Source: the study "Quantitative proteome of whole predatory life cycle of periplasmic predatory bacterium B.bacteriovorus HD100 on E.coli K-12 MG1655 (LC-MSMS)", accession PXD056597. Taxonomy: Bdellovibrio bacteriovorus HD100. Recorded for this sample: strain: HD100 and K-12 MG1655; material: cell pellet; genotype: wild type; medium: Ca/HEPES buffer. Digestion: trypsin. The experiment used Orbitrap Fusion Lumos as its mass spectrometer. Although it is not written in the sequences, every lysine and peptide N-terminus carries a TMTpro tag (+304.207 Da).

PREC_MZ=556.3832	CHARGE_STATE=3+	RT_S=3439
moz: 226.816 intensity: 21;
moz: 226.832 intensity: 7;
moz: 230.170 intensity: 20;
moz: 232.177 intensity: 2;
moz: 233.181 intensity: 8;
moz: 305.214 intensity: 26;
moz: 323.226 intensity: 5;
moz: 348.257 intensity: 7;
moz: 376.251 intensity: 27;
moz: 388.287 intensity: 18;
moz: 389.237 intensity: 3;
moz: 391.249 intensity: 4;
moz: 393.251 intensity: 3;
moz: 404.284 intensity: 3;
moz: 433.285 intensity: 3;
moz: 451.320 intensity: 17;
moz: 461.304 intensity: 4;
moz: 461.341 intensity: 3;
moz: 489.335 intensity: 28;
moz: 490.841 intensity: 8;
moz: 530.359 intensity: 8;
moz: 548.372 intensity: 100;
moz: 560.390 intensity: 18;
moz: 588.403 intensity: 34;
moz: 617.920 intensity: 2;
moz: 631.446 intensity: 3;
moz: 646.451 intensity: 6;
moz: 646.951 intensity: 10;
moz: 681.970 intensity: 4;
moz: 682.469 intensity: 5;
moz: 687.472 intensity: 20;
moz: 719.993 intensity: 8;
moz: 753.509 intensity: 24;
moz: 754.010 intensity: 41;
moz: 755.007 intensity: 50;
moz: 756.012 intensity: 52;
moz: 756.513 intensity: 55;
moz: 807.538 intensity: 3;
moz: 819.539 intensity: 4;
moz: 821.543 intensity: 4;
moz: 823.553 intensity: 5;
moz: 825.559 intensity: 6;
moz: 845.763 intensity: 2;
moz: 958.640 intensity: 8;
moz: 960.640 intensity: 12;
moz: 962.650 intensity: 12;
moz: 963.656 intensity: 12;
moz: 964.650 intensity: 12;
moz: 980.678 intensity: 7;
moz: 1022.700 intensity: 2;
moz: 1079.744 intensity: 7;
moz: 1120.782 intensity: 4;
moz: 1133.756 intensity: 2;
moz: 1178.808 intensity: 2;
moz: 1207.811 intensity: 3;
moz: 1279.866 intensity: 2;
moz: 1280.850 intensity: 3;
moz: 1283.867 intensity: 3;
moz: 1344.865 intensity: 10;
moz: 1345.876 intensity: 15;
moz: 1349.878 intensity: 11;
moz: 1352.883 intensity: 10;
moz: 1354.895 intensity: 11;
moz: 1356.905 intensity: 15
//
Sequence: ALVVKPK (99%)
Modifications: only the fixed ones; Elemental formula: C60[13C]21H142N12[15N]6O17; Monoisotopic mass: 1666.1327 Da; Precursor error: -3.0 ppm; Backbone bonds with an ion: 6 of 6; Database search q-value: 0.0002; Protein match: ABC-type transporter, ATP-binding protein (Bd0341, Q6MQW2); Precursor neutral mass: 1666.128 Da; Order not fixed by the main ion series: none
Ions assigned: {"y1 +K": 451.320, "y2 +P": 548.372, "y3 +K": 980.678, "y3^2": 490.841, "y4 +V": 1079.744, "y5 +V": 1178.808, "y6^2 +L": 646.451, "b1 +A": 376.251, "b2 +L": 489.335, "b3 +V": 588.403, "b4 +V": 687.472, "b5^2 +K": 560.390, "y2-H2O": 530.359, "y3-NH3": 963.656, "a1": 348.257, "a2": 461.341, "internal-VVK": 631.446, "whole tag": 305.214, "y6^2+i": 646.951}